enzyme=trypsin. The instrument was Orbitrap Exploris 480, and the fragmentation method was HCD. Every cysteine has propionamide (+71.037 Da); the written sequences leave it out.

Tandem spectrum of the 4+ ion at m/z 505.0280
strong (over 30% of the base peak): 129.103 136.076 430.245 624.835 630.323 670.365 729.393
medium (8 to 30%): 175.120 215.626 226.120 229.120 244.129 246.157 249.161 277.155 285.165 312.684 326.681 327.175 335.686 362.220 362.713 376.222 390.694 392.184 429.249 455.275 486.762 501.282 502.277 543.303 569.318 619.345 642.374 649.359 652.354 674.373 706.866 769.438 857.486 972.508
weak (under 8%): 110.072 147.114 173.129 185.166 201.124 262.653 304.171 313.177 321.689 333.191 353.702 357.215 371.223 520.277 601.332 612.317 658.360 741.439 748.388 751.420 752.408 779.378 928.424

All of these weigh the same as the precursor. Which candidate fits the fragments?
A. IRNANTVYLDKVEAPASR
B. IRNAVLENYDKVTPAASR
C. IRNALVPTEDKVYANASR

A, sequence IRNANTVYLDKVEAPASR.

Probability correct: 99%
Peak identities: 624.835 y11++, 630.323 y6, 670.365 b6, 136.076 imm Y, 729.393 y7, 430.245 y4, 569.318 b5, 501.282 y5, 543.303 y10++, 652.354 b6-H2O, 249.161 internal YL-CO, 972.508 y9, 277.155 internal YL, 486.762 y9++, 429.249 y8++, 244.129 internal DK, 642.374 a6, 326.681 b6-H2O++, 455.275 b4, 769.438 b7, 175.120 y1, 229.120 internal LD, 215.626 y4++, 857.486 y8, 392.184 internal YLD, 335.686 b6++, 327.175 b6-NH3++, 376.222 b7-H2O++, 285.165 b5++, 674.373 y12++, 520.277 internal YLDK, 357.215 internal LDK, 741.439 a7, 333.191 y3, 752.408 b7-NH3, 201.124 internal TV, 612.317 y6-H2O, 751.420 b7-H2O, 173.129 internal TV-CO